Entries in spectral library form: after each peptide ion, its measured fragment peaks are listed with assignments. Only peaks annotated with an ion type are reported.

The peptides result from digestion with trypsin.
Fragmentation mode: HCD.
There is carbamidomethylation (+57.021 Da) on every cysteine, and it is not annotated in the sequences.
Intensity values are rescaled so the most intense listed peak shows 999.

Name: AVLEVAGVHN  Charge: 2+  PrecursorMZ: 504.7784
72.082	346	Imm-V
84.045	42	Imm-E-18
86.097	564	Imm-L/I
110.072	284	Imm-H
143.118	999	a2
171.113	552	b2
185.165	48	internal VL-28
213.160	40	internal VL
215.139	257	internal LE-28
243.134	362	internal LE
252.109	43	y2-18
253.095	60	y2-17
270.120	743	y2
284.197	173	b3
294.155	51	internal GVH
342.203	61	internal VLE
365.194	62	internal AGVH
413.242	48	b4
426.209	136	y4
497.248	258	y5
596.319	227	y6
725.362	116	y7
838.444	59	y8
Reliability: 99%

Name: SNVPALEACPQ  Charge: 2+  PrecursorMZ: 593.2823
86.097	127	Imm-L/I
130.051	37	y1-17
133.043	31	Imm-C(cam)
147.077	253	y1
174.089	49	a2
185.056	100	b2-17
202.083	817	b2
227.104	45	y2-17
244.130	999	y2
282.181	81	internal PAL
301.150	50	b3
361.116	34	internal EAC
386.151	36	y3-18
404.161	92	y3
411.224	158	internal PALE
482.260	92	internal PALEA
642.294	49	internal PALEAC
Reliability: 99%

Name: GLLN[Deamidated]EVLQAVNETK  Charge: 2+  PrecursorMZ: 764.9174
129.103	89	y1-18
130.087	69	y1-17
143.118	795	a2
147.114	81	y1
171.113	656	b2
185.165	68	internal VL-28
201.124	197	internal LN[Deamidated]-28
213.159	70	internal VL
229.119	463	internal LN[Deamidated]
242.150	91	internal LQ
244.093	106	internal NE
245.077	278	internal N[Deamidated]E
248.161	361	y2
284.198	209	b3
313.187	92	internal LQA
343.162	82	internal VNE
344.146	251	internal N[Deamidated]EV
345.139	73	internal NET
358.161	297	internal LN[Deamidated]E
359.191	127	y3-18
457.228	131	internal LN[Deamidated]EV
474.219	89	y4-17
491.248	707	y4
590.317	363	y5
599.342	89	a6
627.334	86	b6
661.352	752	y6
771.400	110	y7-18
772.384	317	y7-17
789.412	519	y7
902.497	999	y8
1001.557	457	y9
1130.609	211	y10
1245.634	460	y11
Reliability: 99%